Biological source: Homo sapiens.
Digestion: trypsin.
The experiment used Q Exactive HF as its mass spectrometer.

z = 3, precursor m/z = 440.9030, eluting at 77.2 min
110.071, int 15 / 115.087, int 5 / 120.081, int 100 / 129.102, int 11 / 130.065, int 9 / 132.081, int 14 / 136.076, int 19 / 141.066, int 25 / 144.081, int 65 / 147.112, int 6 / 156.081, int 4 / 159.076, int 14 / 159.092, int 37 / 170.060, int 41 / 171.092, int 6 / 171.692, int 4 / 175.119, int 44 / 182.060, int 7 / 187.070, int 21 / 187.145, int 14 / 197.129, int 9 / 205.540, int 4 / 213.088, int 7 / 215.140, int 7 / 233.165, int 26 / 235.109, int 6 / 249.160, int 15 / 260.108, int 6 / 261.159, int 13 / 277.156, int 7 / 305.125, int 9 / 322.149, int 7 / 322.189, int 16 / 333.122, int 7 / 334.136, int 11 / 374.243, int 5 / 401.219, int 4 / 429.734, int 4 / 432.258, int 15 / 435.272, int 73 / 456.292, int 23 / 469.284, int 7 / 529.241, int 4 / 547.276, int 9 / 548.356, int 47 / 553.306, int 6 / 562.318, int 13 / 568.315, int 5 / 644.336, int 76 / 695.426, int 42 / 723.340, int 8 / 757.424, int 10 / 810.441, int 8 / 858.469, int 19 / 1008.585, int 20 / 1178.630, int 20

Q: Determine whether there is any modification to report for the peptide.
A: Nope.

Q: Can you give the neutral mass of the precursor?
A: Result 1319.687 Da; calc: (m/z − 1.00728) × 3.

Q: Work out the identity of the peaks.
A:
- 175.119: y(1)
- 432.258: y(3)
- 547.276: y(4)
- 644.336: y(5)
- 757.424: y(6)
- 858.469: y(7)
- 429.734: y(7)++
- 322.149: a(2)
- 136.076: immonium Y
- 159.092: immonium W

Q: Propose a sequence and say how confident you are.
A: WYITLPDKER (99%)

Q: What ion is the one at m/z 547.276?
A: The ion y(4) gives the peak at m/z 547.276; it corresponds to the last 4 residues (DKER), charge 1+.

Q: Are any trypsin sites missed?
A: Count: 1. Location: after K8.

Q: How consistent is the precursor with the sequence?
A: Theory gives m/z 440.9031; the error is then -0.2 ppm.

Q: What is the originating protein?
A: AP-1 complex subunit sigma-3 (AP1S3, Q96PC3), residues 19 to 28.